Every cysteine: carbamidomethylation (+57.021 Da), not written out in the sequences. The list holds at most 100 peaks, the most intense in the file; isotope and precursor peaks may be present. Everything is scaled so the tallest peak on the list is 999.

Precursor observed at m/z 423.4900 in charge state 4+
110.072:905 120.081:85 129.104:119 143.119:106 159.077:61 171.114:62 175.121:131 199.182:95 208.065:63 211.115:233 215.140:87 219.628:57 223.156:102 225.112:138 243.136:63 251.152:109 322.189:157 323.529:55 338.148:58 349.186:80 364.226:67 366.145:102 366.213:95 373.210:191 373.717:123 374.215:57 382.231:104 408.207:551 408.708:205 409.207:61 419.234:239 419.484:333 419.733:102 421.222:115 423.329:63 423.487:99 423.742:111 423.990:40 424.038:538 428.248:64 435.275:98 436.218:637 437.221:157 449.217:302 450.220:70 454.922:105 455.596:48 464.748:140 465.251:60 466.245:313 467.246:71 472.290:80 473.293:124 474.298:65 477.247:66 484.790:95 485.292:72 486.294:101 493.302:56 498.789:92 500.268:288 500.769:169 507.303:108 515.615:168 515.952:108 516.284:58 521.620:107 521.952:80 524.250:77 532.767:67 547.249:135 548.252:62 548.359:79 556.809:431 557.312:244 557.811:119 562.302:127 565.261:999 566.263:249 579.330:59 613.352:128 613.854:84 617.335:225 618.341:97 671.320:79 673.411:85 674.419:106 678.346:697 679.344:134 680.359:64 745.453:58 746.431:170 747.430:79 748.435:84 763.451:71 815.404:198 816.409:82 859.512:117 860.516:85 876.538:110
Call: KEAHLLALHIESSSR - secure
PTMs: none; Molecular formula: C73H123N23O23; Theoretical neutral mass: 1689.9162 Da; Intensity explained: 72%; Organism: Homo sapiens; Observed mass: 1689.931 Da; Order not fixed by the main ion series: E2-A3
Fragment matches:
565.261 → y5+
110.072 → imm H
678.346 → y6+
436.218 → y4+
408.207 → y7++
556.809 → y10++
419.484 → parent-NH3++++ 13C
466.245 → b4+
449.217 → b4-NH3+
500.268 → y9++
566.263 → y5+ 13C
557.312 → y10++ 13C
419.234 → parent-NH3++++
408.708 → y7++ 13C
815.404 → y7+
746.431 → b7-NH3+
500.769 → y9++ 13C
322.189 → int(AHL)
437.221 → y4+ 13C
464.748 → y8++
225.112 → b4-NH3++
547.249 → y5-H2O+
679.344 → y6+ 13C
175.121 → y1+
613.352 → y11++
562.302 → b5-NH3+
373.717 → b7-NH3++
557.811 → y10++ 13C2
859.512 → b8-NH3+
423.742 → parent++++ 13C
876.538 → b8+
251.152 → int(HL)
507.303 → b9++
521.620 → y14+++
454.922 → y12+++
382.231 → b7++
223.156 → int(HL-CO)
419.733 → parent-NH3++++ 13C2
423.487 → parent++++
435.275 → int(AHLL)
498.789 → b9-NH3++
215.140 → int(IE-CO)
860.516 → b8-NH3+ 13C
613.854 → y11++ 13C
816.409 → y7+ 13C
349.186 → y3+
521.952 → y14+++ 13C
747.430 → b7-NH3+ 13C
467.246 → b4+ 13C
763.451 → b7+
450.220 → b4-NH3+ 13C
243.136 → int(IE)
548.252 → y5-H2O+ 13C
409.207 → y7++ 13C2
465.251 → y8++ 13C
579.330 → b5+
338.148 → int(EAH)
374.215 → b7-NH3++ 13C
423.990 → parent++++ 13C2

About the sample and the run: Organism(s): Homo sapiens. MS/MS fragmentation: HCD.